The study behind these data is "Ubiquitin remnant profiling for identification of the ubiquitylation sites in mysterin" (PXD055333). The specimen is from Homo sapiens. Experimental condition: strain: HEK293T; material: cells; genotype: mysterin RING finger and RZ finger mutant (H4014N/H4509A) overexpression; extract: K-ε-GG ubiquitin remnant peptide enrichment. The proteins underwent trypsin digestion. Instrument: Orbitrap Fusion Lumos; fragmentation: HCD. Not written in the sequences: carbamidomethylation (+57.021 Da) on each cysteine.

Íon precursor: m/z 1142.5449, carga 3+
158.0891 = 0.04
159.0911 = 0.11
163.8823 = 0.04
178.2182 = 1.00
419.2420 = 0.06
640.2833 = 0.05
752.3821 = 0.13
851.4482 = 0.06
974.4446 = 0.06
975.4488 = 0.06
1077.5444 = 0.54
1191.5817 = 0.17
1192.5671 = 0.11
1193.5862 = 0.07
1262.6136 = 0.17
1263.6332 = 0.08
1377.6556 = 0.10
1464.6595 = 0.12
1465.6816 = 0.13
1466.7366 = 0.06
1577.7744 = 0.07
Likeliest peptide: SDSWSLANLSSTK[+114.0429]ELDLSDANPEVTMTMLR
Est. probability: 0.90
Theoretical neutral mass: 3424.6126 Da | Error: +0.1 ppm | Intensity explained: 53% | Cleavages seen: 10 of 29 | Protein's organism: Homo sapiens
Interpreted peaks: 419.2420: y3+, 752.3821: y6+, 851.4482: y7+, 1077.5444: y9+, 1191.5817: y10+, 1262.6136: y11+, 1377.6556: y12+, 1464.6595: y13+, 1577.7744: y14+, 974.4446: b9+, 1466.7366: y26-H2O++, 159.0911: imm W, 975.4488: b9+ isotope